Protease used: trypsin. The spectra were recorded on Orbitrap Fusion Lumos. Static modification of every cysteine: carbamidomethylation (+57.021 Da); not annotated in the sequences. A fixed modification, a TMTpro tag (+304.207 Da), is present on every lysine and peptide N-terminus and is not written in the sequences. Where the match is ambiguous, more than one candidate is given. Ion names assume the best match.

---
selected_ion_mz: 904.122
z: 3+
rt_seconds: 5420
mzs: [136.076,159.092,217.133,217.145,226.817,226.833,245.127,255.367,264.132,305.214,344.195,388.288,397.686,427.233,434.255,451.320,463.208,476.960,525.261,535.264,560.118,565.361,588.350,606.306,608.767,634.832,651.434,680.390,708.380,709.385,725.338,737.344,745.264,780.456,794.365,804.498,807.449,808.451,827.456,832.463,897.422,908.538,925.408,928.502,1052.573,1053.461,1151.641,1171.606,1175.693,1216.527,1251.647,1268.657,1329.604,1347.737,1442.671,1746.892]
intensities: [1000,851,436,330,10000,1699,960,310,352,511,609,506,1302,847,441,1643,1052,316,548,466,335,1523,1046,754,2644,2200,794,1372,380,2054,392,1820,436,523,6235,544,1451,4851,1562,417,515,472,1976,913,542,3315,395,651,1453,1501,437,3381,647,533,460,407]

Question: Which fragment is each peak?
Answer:
- imm(Y), 136.076
- imm(W), 159.092
- cleaved tag, 305.214
- y1, 451.320
- b2, 535.264
- y2, 565.361
- b3, 606.306
- y8²⁺, 634.832
- y3, 680.390
- b4, 737.344
- b5, 794.365
- y4, 827.456
- b6, 925.408
- y5, 928.502
- b7, 1053.461
- y7, 1171.606
- b8, 1216.527
- y8, 1268.657
- b9, 1329.604

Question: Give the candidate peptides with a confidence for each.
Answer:
1. DDAMGMQYLIPGWTFDNK (0.99)
Probable second peptide in the scan: EGAFVPFVTLGDPGIEQSLK/3 at m/z 904.84, with y3 651.434, b4 709.385, b5 808.451, y5 908.538, b7 1052.573, b8 1151.641, y8 1175.693, y10 1347.737